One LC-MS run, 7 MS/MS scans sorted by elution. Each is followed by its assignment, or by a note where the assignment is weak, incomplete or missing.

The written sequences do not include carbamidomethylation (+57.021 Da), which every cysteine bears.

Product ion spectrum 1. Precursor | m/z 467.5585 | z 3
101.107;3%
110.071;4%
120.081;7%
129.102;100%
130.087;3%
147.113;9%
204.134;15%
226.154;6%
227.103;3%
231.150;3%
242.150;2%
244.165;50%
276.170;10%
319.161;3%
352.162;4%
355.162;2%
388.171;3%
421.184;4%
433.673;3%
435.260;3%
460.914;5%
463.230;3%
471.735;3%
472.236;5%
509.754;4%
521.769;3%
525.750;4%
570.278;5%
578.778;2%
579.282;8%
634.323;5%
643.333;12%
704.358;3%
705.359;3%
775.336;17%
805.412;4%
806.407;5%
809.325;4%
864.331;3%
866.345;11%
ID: SVYDTKM[+15.9949]GALDGK - uncertain, 45% or none of these - uncertain, 55%
Fragment annotation: 129.102 is y1-H2O, 204.134 is y2, 147.113 is y1, 421.184 is b7^2, 130.087 is y1-NH3, 101.107 is imm(K), 319.161 is y3

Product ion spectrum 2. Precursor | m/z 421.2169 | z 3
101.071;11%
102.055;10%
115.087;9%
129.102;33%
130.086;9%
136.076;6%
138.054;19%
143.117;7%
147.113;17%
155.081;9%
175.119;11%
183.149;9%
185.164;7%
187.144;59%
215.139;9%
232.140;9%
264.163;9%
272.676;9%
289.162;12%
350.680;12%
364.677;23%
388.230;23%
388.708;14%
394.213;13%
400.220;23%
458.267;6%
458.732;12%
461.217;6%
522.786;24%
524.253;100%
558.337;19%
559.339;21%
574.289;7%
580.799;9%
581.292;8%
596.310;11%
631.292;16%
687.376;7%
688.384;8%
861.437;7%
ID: TIMEGVRNEGR - probable, 90%
Formula: C50H88N18O18S
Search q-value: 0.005
Fragment annotation: 524.253 is y9^2, 187.144 is a2, 394.213 is b7^2, 458.732 is y8^2, 175.119 is y1, 102.055 is imm(E), 215.139 is b2, 232.140 is y2, 580.799 is y10^2

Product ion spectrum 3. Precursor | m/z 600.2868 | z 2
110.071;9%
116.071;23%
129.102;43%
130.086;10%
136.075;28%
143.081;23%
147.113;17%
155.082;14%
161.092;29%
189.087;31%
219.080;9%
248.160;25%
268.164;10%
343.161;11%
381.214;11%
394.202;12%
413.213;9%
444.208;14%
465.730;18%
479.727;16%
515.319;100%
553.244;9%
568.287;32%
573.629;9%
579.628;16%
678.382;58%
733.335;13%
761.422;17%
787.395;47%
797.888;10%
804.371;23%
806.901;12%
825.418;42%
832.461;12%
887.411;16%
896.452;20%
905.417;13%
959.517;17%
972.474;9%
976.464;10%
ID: no reliable match
Several fragments fit a peptide of similar m/z: STTDKAEATAM[+15.9949]YPGITK, 3+, precursor 600.96. Ions: 147.113 is y1, 189.087 is b2, 248.160 is y2, 515.319 is y5, 678.382 is y6, 733.335 is b7, 804.371 is b8, 825.418 is y7, 896.452 is y8, 905.417 is b9, 976.464 is b10

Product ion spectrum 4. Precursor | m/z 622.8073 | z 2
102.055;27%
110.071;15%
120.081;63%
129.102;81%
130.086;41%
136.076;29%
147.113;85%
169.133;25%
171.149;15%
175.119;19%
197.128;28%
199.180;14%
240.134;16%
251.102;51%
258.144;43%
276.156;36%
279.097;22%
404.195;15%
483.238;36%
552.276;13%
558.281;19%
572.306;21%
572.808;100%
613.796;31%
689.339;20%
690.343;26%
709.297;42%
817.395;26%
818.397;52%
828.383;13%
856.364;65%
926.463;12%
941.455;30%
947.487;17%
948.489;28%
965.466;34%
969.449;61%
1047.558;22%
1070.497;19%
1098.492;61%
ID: ERMYEFLEK - favoured, 75% or none of these - outside chance, 25%
Fragment annotation: 147.113 is y1, 129.102 is y1-H2O, 856.364 is b6, 120.081 is imm(F), 969.449 is b7, 1098.492 is b8, 258.144 is y2-H2O, 709.297 is b5, 130.086 is y1-NH3, 276.156 is y2, 613.796 is parent-H2O^2, 941.455 is a7, 136.076 is imm(Y), 102.055 is a1, 1070.497 is a8, 558.281 is y8^2

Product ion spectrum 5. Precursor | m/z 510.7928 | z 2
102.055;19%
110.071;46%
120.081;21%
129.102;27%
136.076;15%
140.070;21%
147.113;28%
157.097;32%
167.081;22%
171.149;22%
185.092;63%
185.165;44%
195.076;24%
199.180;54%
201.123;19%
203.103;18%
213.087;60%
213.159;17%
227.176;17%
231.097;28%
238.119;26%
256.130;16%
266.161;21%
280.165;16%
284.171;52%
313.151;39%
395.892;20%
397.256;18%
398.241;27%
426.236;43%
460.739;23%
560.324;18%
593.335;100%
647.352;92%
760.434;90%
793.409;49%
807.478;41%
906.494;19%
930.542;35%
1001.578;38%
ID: unidentified
Several fragments fit a peptide of similar m/z: ETLPSAGIISYLHK, 3+, precursor 510.28. Ions: 147.113 is y1, 231.097 is b2, 284.171 is y2, 397.256 is y3, 647.352 is y5, 760.434 is y6, 930.542 is y8, 1001.578 is y9

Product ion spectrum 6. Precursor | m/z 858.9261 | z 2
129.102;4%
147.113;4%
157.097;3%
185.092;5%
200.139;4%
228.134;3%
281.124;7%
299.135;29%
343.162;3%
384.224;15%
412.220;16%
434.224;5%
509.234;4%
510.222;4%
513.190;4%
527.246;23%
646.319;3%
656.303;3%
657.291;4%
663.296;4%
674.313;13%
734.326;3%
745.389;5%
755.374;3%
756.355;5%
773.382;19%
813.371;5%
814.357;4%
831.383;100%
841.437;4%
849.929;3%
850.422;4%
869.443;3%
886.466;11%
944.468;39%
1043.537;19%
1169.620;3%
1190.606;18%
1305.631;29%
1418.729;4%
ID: unidentified

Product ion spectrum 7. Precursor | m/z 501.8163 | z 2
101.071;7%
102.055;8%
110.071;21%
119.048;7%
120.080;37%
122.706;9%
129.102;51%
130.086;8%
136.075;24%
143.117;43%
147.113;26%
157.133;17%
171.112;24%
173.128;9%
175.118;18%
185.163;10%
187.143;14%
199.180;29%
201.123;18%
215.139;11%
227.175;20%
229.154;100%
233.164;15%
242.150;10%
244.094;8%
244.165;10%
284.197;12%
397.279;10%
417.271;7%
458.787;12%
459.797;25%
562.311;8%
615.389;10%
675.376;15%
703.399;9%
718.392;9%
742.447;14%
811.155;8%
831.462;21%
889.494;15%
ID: no reliable match

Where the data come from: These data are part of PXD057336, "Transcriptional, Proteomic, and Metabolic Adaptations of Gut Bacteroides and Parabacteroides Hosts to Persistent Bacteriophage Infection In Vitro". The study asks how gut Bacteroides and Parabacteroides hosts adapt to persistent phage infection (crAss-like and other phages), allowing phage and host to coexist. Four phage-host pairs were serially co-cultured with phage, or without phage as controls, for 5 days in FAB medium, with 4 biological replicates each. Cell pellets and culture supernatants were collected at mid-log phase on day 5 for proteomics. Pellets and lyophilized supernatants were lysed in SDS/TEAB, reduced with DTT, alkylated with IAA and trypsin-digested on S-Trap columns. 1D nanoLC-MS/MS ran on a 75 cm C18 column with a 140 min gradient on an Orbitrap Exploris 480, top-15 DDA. The digestion used trypsin. MS instrument: Orbitrap Exploris 480 | fragmentation: HCD.